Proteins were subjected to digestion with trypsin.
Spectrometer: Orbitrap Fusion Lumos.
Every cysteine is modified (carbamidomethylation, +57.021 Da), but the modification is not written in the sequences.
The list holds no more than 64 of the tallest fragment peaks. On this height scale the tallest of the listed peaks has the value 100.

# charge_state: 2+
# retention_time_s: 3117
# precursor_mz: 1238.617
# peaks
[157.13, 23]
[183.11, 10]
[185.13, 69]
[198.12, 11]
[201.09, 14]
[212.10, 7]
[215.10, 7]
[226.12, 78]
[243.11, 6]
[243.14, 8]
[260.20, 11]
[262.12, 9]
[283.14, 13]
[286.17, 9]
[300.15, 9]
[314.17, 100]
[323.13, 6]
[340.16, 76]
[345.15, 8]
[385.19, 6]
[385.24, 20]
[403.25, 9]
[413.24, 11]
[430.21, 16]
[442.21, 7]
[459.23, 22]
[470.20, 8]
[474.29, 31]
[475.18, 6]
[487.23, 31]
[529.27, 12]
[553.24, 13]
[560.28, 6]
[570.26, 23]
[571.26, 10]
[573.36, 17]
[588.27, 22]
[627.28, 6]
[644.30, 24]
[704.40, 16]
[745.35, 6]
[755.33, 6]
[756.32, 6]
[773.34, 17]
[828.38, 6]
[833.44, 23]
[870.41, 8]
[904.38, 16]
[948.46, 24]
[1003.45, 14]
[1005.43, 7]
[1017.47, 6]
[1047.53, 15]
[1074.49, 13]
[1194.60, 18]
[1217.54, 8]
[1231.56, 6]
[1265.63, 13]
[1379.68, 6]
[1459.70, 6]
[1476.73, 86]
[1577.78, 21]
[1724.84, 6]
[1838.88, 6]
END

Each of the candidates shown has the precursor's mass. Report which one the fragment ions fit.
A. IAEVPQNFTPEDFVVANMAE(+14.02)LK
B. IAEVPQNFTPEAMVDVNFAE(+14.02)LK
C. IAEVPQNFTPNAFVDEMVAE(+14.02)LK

Answer C: IAEVPQNFTPNAFVDEMVAE(+14.02)LK.

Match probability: 90%
Labelled peaks: 157.13: a2; 185.13: b2; 198.12: int(PQ-28); 201.09: int(AE); 212.10: int(PN); 215.10: int(VD); 226.12: int(PQ); 243.11: int(QN); 260.20: y2; 262.12: int(NF); 283.14: int(PNA); 286.17: a3; 300.15: int(AEV); 314.17: b3; 340.16: int(PQN); 385.24: y3-18; 403.25: y3; 413.24: b4; 430.21: int(PNAF); 474.29: y4; 475.18: int(VDEM); 487.23: int(PQNF); 529.27: int(PNAFV); 573.36: y5; 588.27: int(PQNFT); 644.30: int(PNAFVD); 704.40: y6; 833.44: y7; 948.46: y8; 1047.53: y9; 1194.60: y10; 1265.63: y11; 1379.68: y12; 1459.70: y13-17; 1476.73: y13; 1577.78: y14; 1724.84: y15; 1838.88: y16